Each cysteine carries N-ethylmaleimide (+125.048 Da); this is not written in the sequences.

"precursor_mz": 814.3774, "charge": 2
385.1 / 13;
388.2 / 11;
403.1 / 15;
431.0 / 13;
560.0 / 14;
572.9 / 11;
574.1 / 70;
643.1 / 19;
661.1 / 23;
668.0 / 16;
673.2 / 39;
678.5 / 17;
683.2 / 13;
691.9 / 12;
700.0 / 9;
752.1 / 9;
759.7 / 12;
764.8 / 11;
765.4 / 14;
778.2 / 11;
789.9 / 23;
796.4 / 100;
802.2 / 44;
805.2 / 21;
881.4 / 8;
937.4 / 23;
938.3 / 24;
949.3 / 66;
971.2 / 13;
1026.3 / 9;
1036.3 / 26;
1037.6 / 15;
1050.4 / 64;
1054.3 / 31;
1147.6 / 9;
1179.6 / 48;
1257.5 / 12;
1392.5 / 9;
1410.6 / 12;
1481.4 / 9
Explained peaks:
- 388.2: y4
- 574.1: y6
- 673.2: y7
- 802.2: y8
- 949.3: y9
- 1050.4: y10
- 1179.6: y11
- 1054.3: b9
- 1410.6: b13
- 1481.4: b14
- 431.0: b4-H2O
- 560.0: b5-H2O
- 661.1: b6-H2O
- 1036.3: b9-H2O
- 1392.5: b13-H2O
- 1026.3: a9
- 805.2: prec-H2O^2
Putative peptide: EDGFETFEVGEAVAK
Est. probability: 99%
Calculated mass: 1626.7413 Da
Precursor mass error: -0.7 ppm
Cleavages seen: 9 of 14
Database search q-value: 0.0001
Observed mass: 1626.740 Da

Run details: Digestion was done with trypsin. Precursors were fragmented using CID; instrument: Orbitrap Fusion Lumos. MS2 resolution: low (0.5 m/z tolerance).